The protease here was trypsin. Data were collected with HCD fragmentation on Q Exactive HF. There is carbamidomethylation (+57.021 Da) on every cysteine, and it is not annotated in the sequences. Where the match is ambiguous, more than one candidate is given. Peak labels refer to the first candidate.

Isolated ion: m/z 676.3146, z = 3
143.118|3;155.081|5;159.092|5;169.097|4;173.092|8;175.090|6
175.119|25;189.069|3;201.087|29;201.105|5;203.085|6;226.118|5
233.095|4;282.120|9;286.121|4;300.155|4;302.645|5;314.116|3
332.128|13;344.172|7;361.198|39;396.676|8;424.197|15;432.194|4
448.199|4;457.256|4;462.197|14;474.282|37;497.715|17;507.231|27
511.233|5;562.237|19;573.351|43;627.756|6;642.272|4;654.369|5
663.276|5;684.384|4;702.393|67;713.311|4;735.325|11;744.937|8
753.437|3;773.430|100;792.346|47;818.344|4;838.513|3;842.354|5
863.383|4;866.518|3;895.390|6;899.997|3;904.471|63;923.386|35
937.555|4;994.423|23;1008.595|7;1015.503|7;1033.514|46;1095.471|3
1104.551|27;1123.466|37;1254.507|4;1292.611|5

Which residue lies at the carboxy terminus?
Arginine (R).

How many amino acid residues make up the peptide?
19 amino acid residues.

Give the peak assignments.
175.119: y(1), 361.198: y(2), 474.282: y(3), 573.351: y(4), 702.393: y(5), 773.430: y(6), 904.471: y(7), 1033.514: y(8), 1104.551: y(9), 1292.611: y(11), 282.120: b(3), 507.231: b(6), 302.645: b(7)(2+), 735.325: b(8), 792.346: b(9), 396.676: b(9)(2+), 923.386: b(10), 462.197: b(10)(2+), 994.423: b(11), 497.715: b(11)(2+), 1123.466: b(12), 562.237: b(12)(2+), 1254.507: b(13), 627.756: b(13)(2+), 663.276: b(14)(2+), 344.172: y(2)-NH3, 457.256: y(3)-NH3, 684.384: y(5)-H2O, 1015.503: y(8)-H2O, 895.390: a(10), 1095.471: a(12), 155.081: internal PG, 169.097: internal AP, 173.092: internal AE-CO, 175.090: internal MA-CO, 189.069: internal MG, 201.087: internal AE, 203.085: internal MA, 226.118: internal PGA, 286.121: internal PMG, 300.155: internal AEV, 314.116: internal MAE-H2O, 332.128: internal MAE, 511.233: internal PGAPMG, 159.092: Imm-W

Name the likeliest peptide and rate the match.
SGHPGAPMGMAEMAEVLWR
Estimated confidence: 99%

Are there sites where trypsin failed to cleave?
There are none.